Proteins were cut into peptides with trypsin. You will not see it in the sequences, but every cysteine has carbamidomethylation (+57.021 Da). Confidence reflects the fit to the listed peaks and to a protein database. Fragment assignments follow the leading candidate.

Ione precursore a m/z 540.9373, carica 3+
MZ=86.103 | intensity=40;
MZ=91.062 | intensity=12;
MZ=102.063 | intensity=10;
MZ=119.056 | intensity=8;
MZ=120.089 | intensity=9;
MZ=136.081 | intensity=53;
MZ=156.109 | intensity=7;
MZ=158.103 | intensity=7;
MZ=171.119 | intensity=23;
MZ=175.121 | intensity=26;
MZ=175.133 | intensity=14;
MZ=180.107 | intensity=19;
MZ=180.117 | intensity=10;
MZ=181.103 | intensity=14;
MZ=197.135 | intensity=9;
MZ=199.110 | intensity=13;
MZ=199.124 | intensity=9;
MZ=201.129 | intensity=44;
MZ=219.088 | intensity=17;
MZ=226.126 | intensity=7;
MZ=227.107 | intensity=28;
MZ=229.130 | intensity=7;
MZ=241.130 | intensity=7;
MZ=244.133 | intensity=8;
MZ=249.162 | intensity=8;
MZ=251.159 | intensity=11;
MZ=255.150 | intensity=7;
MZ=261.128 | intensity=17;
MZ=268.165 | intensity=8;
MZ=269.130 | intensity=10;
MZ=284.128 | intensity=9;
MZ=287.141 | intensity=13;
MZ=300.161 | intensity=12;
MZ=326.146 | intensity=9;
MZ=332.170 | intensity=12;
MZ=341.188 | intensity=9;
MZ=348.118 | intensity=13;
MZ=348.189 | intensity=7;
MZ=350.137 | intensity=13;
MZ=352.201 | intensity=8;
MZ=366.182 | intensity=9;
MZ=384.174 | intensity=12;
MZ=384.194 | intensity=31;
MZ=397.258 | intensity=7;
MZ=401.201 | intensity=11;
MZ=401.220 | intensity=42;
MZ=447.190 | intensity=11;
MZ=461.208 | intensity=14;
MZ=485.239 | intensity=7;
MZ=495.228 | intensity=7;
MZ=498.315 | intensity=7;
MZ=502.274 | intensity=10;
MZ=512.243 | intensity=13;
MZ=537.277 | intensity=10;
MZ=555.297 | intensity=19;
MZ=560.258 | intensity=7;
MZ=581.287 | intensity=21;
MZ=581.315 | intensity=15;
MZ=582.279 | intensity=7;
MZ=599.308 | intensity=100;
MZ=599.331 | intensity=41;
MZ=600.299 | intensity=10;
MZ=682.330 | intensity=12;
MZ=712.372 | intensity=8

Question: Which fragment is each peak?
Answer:
y1	175.121
b2	261.128
b3-CH4SO	268.165
y2-NH3	287.141
y5²⁺	300.161
b3	332.170
int M[Oxidation]AE	348.118
y6-NH3²⁺	348.189
int DAY	350.137
y3-NH3	384.194
y3	401.220
int M[Oxidation]AEV	447.190
b4	461.208
y4-NH3	485.239
y4	502.274
b5	560.258
y5-H2O	581.315
y5-NH3	582.279
y5	599.308
y6	712.372

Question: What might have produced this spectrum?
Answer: LM[Oxidation]AEVDAYIPTPER
How sure: firm, 98%

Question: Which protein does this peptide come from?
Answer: Elongation factor Tu (tuf, P56003, Helicobacter pylori), residues 197 to 210.

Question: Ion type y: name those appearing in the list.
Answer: y1, y3, y4, y5 and y6.